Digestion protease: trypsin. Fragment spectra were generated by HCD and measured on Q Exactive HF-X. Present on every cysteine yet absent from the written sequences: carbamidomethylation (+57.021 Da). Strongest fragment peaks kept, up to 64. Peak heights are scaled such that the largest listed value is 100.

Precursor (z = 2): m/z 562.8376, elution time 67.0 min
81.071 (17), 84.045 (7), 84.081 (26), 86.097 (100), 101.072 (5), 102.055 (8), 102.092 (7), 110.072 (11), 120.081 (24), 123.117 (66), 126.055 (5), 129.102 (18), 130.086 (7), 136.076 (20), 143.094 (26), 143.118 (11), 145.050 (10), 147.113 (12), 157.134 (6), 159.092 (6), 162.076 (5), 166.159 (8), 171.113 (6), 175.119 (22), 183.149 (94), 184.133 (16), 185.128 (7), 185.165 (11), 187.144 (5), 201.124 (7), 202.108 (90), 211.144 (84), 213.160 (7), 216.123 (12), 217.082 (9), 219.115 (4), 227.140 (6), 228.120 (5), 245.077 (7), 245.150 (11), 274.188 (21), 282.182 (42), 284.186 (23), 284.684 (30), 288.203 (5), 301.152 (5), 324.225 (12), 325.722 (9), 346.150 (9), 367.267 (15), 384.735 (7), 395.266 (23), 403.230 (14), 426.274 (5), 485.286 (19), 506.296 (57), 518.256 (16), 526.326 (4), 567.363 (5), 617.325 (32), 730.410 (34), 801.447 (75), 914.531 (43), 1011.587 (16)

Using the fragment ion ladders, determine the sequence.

Precursor m/z 562.8376, charge 2+, neutral mass 1123.661 Da.

In the y series, reading runs from the C-terminus and begins at water plus a proton (19.018):
y1 175.119: +156.101 = R
y2 274.188: +99.069 = V
y3 403.230: +129.042 = E
y4 518.256: +115.026 = D
y5 617.325: +99.069 = V
y6 730.410: +113.085 = L/I
y7 801.447: +71.037 = A
y8 914.531: +113.084 = L/I
y9 1011.587: +97.056 = P
The gap from the last y ion to the whole peptide (MH+) is 113.08, which corresponds to L/I

b series read N-terminus first; origin at a proton (1.007):
b2 211.144: +210.137 = a gap that fits L/I + P (order open)
b3 324.225: +113.081 = L/I
b4 395.266: +71.041 = A

The matched peptide reads IPLALVDEVR and has a calculated mass of 1123.660 Da. The masses do not tell L from I, so that choice is not read from the ladders.

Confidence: 99%
Fragment matches: 175.12 -> y1 +R, 274.19 -> y2 +V, 403.23 -> y3 +E, 518.26 -> y4 +D, 617.33 -> y5 +V, 730.41 -> y6 +L, 801.45 -> y7 +A, 914.53 -> y8 +L, 1011.59 -> y9 +P, 506.30 -> y9(2+), 211.14 -> b2 +IP, 324.23 -> b3 +L, 395.27 -> b4 +A, 183.15 -> a2, 157.13 -> int(LA-CO), 185.13 -> int(LA), 185.17 -> int(LV-CO), 213.16 -> int(LV), 217.08 -> int(DE-CO), 245.08 -> int(DE), 282.18 -> int(PLA), 84.05 -> immonium E-H2O, 86.10 -> immonium L/I, 102.06 -> immonium E